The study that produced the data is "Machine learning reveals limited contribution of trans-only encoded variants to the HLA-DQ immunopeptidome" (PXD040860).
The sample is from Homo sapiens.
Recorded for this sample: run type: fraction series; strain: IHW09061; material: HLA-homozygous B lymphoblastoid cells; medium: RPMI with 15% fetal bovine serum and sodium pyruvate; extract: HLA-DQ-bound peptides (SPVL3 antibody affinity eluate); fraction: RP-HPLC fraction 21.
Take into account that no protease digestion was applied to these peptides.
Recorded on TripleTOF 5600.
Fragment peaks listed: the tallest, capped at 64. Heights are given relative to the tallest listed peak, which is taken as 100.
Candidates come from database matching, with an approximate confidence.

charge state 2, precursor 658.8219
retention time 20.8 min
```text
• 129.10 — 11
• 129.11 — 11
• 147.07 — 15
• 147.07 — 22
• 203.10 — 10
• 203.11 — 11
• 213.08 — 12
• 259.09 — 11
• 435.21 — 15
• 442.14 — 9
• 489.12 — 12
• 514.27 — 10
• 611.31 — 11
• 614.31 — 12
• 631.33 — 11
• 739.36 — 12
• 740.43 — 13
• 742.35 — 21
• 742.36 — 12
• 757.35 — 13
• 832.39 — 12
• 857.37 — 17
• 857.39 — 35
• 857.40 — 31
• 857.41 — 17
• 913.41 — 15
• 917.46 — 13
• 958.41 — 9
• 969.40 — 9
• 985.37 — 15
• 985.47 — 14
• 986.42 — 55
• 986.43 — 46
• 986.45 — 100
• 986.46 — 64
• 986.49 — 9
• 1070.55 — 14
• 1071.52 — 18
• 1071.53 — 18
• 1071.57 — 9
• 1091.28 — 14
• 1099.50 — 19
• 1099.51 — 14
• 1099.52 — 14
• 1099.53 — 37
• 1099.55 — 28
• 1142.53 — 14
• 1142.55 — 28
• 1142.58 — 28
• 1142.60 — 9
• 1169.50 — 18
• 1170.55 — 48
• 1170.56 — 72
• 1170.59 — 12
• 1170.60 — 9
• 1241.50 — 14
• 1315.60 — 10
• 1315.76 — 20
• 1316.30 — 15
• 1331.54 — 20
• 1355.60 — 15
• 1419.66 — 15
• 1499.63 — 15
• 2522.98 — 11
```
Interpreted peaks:
147.07: y1
614.31: b5
742.36: b6
857.39: b7
986.43: b8
1099.52: b9
1170.55: b10
958.41: y8-H2O
969.40: b8-NH3
1071.52: a9
1142.55: a10
Candidate sequences:
1. [Acetyl]-AARSWQDELAQ, confident
Calculated monoisotopic mass: 1315.6157 Da | Mass error: +10.3 ppm | Explained intensity: 20% | Backbone bonds with an ion: 6 of 10 | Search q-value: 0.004 | Residues the ladder does not order: A1-W5